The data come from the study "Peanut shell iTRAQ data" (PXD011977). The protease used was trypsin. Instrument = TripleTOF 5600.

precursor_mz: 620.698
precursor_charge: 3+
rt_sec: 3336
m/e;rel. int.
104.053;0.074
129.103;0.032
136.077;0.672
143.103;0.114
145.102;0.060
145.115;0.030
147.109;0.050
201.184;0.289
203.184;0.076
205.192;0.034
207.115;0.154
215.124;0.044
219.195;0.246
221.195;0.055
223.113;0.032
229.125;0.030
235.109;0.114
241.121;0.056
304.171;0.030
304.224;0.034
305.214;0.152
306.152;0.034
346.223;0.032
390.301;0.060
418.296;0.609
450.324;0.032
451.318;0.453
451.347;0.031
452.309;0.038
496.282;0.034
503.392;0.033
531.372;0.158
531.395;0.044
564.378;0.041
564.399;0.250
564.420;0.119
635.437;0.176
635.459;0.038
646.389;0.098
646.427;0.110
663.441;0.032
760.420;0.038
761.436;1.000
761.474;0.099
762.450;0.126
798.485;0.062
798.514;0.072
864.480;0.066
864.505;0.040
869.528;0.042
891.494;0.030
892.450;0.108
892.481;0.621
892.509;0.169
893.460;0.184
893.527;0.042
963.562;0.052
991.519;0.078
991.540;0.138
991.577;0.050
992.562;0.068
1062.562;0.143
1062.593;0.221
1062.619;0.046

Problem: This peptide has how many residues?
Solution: Residues: 11.

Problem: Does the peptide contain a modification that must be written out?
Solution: The answer is yes: an iTRAQ 8-plex tag on the N-terminus and an iTRAQ 8-plex tag on K11.

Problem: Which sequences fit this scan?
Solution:
1) [iTRAQ8plex]-LIDDMVAYALK[iTRAQ8plex] [firm, 99%]

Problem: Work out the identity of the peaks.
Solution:
451.318: y(1)
564.399: y(2)
635.437: y(3)
798.514: y(4)
869.528: y(5)
418.296: b(1)
531.372: b(2)
761.436: b(4)
892.481: b(5)
991.540: b(6)
1062.593: b(7)
390.301: a(1)
503.392: a(2)
864.480: a(5)
235.109: internal-AY
104.053: M immonium
136.077: Y immonium
305.214: cleaved tag

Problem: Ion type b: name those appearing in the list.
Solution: b1, b2, b4, b5, b6 and b7.